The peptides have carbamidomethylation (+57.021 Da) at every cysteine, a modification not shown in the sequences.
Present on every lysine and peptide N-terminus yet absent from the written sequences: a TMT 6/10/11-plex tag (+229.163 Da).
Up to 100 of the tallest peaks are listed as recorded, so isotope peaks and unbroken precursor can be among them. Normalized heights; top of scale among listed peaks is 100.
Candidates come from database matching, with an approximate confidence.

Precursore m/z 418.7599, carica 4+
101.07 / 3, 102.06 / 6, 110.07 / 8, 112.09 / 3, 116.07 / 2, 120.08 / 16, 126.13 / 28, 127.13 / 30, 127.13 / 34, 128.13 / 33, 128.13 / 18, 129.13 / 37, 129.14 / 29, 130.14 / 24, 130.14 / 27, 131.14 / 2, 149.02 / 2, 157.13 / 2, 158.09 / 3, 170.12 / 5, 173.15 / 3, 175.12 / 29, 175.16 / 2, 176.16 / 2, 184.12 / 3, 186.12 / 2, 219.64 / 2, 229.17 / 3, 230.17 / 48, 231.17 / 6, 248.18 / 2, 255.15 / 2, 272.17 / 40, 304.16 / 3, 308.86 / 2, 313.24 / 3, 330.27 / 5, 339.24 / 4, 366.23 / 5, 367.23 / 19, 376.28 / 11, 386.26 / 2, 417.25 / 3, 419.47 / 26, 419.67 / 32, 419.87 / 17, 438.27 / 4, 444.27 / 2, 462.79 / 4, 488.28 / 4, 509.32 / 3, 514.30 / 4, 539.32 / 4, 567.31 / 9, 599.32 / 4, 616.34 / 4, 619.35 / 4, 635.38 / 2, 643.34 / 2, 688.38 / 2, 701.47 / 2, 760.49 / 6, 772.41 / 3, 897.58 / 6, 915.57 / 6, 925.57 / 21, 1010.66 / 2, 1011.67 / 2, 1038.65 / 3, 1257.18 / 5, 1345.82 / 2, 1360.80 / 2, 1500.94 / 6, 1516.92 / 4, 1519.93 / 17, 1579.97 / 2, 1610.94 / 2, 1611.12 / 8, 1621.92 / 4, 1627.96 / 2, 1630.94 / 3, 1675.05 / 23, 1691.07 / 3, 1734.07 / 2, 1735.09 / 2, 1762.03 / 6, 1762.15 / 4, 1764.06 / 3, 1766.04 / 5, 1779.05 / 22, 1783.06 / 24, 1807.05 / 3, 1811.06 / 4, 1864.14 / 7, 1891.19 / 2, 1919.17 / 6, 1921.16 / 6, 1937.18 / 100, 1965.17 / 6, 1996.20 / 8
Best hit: HAEKIQMK 0.90
Modified residues: only the fixed ones | Formula: C66[13C]12H133N16[15N]3O18S | Calculated mass: 1671.0110 Da | Error: -0.3 ppm | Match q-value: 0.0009 | From protein: Ribosome biogenesis protein NSA2 homolog (NSA2, O95478) | Location: 55-62 | Observed mass: 1671.010 Da
Annotated peaks: Q immonium 101.07, E immonium 102.06, H immonium 110.07, tag reporter 126.13, tag reporter 127.13, tag reporter 127.13, tag reporter 128.13, tag reporter 128.13, tag reporter 129.13, tag reporter 129.14, tag reporter 130.14, tag reporter 130.14, tag reporter 131.14, b1²⁺ 184.12, b2²⁺ 219.64, whole tag 230.17, whole tag isotope 231.17, b4³⁺ 308.86, a1 339.24, b1 367.23, y1 376.28, b2 438.27, b4²⁺ 462.79, a3 539.32, b3 567.31, y3 635.38

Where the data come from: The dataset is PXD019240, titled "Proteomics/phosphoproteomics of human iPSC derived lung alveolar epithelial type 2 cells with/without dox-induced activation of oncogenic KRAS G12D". The sample derives from Homo sapiens. Conditions of this sample: strain: iPSC line with NKX2-1 GFP and SFTPC tdTomato reporters; material: iPSC-derived alveolar epithelial type 2 cells; genotype: doxycycline-inducible KRAS G12D in AAVS1; extract: whole proteome; tmt mix: doxycycline vs vehicle. The protease used was trypsin. Data acquired on Q Exactive HF-X. Note that fragments of known charge are reported as if singly charged.